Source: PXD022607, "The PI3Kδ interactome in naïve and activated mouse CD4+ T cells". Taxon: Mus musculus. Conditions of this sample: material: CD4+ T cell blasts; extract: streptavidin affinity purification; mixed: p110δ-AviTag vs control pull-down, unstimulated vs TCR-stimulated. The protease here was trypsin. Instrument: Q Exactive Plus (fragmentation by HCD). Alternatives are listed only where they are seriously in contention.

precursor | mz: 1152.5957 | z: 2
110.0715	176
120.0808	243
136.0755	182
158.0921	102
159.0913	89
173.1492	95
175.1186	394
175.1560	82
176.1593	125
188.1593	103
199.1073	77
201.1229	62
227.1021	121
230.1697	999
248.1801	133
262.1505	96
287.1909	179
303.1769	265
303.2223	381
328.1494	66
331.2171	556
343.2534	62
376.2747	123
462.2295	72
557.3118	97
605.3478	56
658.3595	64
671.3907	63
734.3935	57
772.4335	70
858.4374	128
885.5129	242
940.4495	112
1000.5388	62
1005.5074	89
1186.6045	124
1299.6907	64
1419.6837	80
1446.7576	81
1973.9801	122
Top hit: [TMT6plex]-TPETAEFLGEDLLQVEQR [0.99]
Modifications: a TMT 6/10/11-plex tag on the N-terminus
Theoretical neutral mass: 2303.1848 Da
Precursor error: -3.4 ppm
Explained intensity: 70%
Backbone bonds with an ion: 11 of 17
Protein match: SH3 domain-binding protein 1 (Sh3bp1, P55194)
Location: 21-38
Residues whose order the peaks leave open: P2-E3, A5-E6, G9-E10, L13-E16
Annotated peaks: 120.08 -> F immonium, 158.09 -> y1-NH3, 175.12 -> y1, 199.11 -> PE-CO internal, 227.10 -> PE internal, 230.17 -> whole tag, 303.18 -> y2, 303.22 -> a1, 328.15 -> PET internal, 331.22 -> b1, 557.31 -> b3, 658.36 -> b4, 772.43 -> y6, 858.44 -> b6, 885.51 -> y7, 1000.54 -> y8, 1005.51 -> b7, 1186.60 -> y10, 1299.69 -> y11, 1419.68 -> b11, 1446.76 -> y12, 1973.98 -> y17